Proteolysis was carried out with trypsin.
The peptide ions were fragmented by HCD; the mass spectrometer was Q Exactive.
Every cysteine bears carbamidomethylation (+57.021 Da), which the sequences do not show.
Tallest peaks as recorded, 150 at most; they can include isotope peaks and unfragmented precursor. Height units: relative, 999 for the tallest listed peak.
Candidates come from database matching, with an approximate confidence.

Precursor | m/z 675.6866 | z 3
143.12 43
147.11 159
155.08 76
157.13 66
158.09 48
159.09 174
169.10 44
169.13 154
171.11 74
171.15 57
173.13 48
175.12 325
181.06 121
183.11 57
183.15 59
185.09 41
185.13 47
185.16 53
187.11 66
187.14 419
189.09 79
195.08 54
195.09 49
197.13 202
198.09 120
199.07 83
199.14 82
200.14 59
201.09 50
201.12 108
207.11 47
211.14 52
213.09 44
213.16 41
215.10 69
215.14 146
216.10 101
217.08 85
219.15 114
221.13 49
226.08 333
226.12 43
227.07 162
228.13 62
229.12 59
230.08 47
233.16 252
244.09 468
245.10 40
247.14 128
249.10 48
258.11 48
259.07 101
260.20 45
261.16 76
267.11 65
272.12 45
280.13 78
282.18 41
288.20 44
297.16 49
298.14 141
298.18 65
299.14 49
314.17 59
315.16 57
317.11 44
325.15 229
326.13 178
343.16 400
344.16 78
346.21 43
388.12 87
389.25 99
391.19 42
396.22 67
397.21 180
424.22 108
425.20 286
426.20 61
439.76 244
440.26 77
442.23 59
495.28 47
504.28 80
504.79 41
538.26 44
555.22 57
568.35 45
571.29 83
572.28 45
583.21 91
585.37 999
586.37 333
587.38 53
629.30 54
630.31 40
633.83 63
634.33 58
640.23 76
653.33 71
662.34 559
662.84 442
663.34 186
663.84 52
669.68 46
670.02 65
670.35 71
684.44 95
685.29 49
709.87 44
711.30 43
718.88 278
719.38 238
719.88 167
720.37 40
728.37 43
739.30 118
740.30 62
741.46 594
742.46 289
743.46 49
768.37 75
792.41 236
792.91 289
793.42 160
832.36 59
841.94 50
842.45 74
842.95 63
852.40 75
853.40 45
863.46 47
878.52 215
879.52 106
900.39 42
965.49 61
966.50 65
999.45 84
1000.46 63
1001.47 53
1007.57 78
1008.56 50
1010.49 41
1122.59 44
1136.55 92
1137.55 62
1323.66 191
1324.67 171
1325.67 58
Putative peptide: QDVVFIGGSDEHGVPVTIR 0.99
Modified residues: none; Elemental formula: C89H141N25O29; Theoretical neutral mass: 2024.0327 Da; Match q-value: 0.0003; Order not shown by the fragments: Q1-D2, G8-S9, P15-V16
Peaks accounted for: IG-CO internal at 143.12, y1-NH3 at 158.09, VP-CO internal at 169.13, IG internal at 171.11, VV-CO internal at 171.15, VT-CO internal at 173.13, y1 at 175.12, VT-H2O internal at 183.11, DV-CO internal at 187.11, TI-CO internal at 187.14, HG internal at 195.09, VP internal at 197.13, VV internal at 199.14, VT internal at 201.12, DV internal at 215.10, TI internal at 215.14, a2 at 216.10, VF-CO internal at 219.15, b2-H2O at 226.08, b2-NH3 at 227.07, IGG internal at 228.13, FI-CO internal at 233.16, b2 at 244.09, b2 iso1 at 245.10, VF internal at 247.14, EH-H2O internal at 249.10, FI internal at 261.16, EH internal at 267.11, y2 at 288.20, PVT internal at 298.18, DVV internal at 314.17, a3 at 315.16, GGSD internal at 317.11, b3-H2O at 325.15, b3-NH3 at 326.13, b3 at 343.16, b3 iso1 at 344.16, VVF internal at 346.21, y3 at 389.25, b4-H2O at 424.22, b4-NH3 at 425.20, b4-NH3 iso1 at 426.20, y8 2+ at 439.76, y8 2+ iso1 at 440.26, b4 at 442.23, y9-H2O 2+ at 495.28, y9 2+ at 504.28, y9 2+ iso1 at 504.79, y5-NH3 at 568.35, b5-H2O at 571.29, y5 at 585.37, y5 iso1 at 586.37, y5 iso2 at 587.38, y12 2+ at 633.83, y13-H2O 2+ at 653.33, y13 2+ at 662.34, y13 2+ iso1 at 662.84, y13 2+ iso2 at 663.34, y13 2+ iso3 at 663.84, precursor-H2O 3+ at 669.68, precursor-H2O 3+ iso1 at 670.02, precursor-H2O 3+ iso2 at 670.35, y6 at 684.44, y14-H2O 2+ at 709.87, y14 2+ at 718.88, y14 2+ iso1 at 719.38, y14 2+ iso2 at 719.88, y7 at 741.46, y7 iso1 at 742.46, y7 iso2 at 743.46, y15 2+ at 792.41, y15 2+ iso1 at 792.91, y15 2+ iso2 at 793.42, y16 2+ at 841.94, y16 2+ iso1 at 842.45, y16 2+ iso2 at 842.95, y8 at 878.52, y8 iso1 at 879.52, y9 at 1007.57, y9 iso1 at 1008.56, y10 at 1122.59, y13 at 1323.66, y13 iso1 at 1324.67, y13 iso2 at 1325.67